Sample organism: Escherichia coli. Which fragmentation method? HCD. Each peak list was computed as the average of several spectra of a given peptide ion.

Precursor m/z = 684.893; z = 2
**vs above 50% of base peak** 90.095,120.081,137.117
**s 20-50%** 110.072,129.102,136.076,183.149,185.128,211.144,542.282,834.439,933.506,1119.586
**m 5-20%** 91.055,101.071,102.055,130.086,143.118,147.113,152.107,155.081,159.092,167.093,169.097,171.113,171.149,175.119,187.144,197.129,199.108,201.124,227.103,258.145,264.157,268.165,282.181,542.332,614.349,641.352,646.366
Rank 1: IK(+8)WVYELFPR(+10) - 0.98
Mods: a heavy SILAC label on K2 and a heavy SILAC label on R10; Formula: C56[13C]12H99N9[15N]6O14; Calculated monoisotopic mass: 1367.7721 Da; Matched intensity: 31%; Cleavages seen: 6 of 9; Stretches of unproven order: I1-K2, Y5-E6, L7-F8
Identified fragments:
| m/z | ion |
|---|---|
| 102.055 | E immonium |
| 120.081 | F immonium |
| 136.076 | Y immonium |
| 159.092 | W immonium |
| 185.128 | y1 |
| 282.181 | y2 |
| 542.332 | y4 |
| 834.439 | y6 |
| 933.506 | y7 |
| 1119.586 | y8 |